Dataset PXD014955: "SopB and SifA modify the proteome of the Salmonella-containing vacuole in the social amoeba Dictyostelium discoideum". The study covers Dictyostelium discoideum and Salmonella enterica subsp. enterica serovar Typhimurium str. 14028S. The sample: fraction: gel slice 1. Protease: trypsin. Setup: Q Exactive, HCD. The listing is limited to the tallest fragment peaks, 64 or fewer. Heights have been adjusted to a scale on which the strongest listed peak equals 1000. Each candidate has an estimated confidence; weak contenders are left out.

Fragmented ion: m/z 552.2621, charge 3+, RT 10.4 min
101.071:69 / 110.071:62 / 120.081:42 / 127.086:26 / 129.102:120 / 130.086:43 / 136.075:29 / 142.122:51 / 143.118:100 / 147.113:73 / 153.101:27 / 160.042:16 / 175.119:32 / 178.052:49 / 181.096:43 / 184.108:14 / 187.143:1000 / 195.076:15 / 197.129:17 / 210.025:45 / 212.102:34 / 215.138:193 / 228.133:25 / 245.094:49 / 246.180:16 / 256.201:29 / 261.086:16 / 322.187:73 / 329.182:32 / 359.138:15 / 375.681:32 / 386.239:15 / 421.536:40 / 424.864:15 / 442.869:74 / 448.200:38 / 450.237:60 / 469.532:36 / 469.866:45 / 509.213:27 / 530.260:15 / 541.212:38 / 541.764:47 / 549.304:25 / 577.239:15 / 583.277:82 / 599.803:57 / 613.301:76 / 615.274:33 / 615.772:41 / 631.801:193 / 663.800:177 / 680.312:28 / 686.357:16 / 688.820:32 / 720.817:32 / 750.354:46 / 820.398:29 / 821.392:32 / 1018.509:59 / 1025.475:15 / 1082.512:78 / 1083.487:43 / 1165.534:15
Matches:
* TINPM(ox)GGFAHYGM(ox)VK: 99%
Mods: oxidation on M5 and oxidation on M13
Error: +0.1 ppm
Share of listed intensity explained: 74%
Bonds covered: 11 of 14
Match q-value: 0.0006
Source protein: Large ribosomal subunit protein uL3 (rpl3, P34113)
Residues whose order the peaks leave open: T1-I2, G7-F8, G12-M13
Ions assigned:
147.113,y1
246.180,y2
450.237,y4
613.301,y5
750.354,y6
375.681,y6++
821.392,y7
1025.475,y9
1082.512,y10
541.764,y10++
615.274,y11++
663.800,y12++
442.869,y12+++
720.817,y13++
215.138,b2
329.182,b3
129.102,y1-H2O
130.086,y1-NH3
386.239,y4-CH4SO
549.304,y5-CH4SO
686.357,y6-CH4SO
1018.509,y10-CH4SO
583.277,y11-CH4SO++
631.801,y12-CH4SO++
688.820,y13-CH4SO++
197.129,b2-H2O
187.143,a2
184.108,internal NP-CO
212.102,internal NP
228.133,internal IN
245.094,internal PM(ox)
359.138,internal NPM(ox)
577.239,internal PM(ox)GGFA
110.071,Imm-H
120.081,Imm-F
136.075,Imm-Y
615.772,y11++ 13C